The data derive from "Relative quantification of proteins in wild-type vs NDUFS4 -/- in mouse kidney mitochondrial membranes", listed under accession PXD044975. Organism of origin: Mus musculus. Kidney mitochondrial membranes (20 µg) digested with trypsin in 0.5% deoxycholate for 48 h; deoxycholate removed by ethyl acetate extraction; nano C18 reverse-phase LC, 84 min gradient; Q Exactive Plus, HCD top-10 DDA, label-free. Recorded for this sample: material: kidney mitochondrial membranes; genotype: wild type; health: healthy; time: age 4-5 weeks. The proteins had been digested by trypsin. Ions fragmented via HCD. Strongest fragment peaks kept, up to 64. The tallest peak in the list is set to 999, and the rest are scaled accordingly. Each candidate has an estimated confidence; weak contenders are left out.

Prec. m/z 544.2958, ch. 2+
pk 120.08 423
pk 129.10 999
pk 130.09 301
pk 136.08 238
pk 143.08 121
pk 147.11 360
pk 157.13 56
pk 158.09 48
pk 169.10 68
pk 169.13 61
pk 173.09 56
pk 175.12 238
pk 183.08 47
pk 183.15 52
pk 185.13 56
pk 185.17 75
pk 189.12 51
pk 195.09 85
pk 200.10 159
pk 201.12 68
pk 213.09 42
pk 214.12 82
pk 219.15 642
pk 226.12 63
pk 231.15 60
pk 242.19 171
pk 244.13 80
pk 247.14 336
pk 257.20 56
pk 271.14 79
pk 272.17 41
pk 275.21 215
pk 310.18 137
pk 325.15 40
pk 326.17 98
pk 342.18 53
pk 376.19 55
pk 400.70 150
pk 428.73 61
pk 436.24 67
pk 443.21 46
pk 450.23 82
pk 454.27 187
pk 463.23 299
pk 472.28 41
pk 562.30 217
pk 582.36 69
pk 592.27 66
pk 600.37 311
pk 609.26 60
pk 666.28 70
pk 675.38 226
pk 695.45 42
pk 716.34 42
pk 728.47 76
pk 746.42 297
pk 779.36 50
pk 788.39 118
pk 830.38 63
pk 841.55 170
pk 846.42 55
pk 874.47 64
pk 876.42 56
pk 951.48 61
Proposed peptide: AAAQALVSSGGR
Confidence in the match: high, 99%
Bonds covered: 8 of 11
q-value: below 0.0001
Organism: Mus musculus
Neutral mass: 1086.577 Da
Cleavage: one end was not made by the enzyme
Peak annotations: 143.08: b2 | 158.09: y1-NH3 | 175.12: y1 | 214.12: b3 | 271.14: internal-AAQ | 325.15: b4-NH3 | 342.18: b4 | 376.19: y4 | 428.73: y9-H2O^2+ | 463.23: y5 | 562.30: y6 | 675.38: y7 | 746.42: y8 | 874.47: y9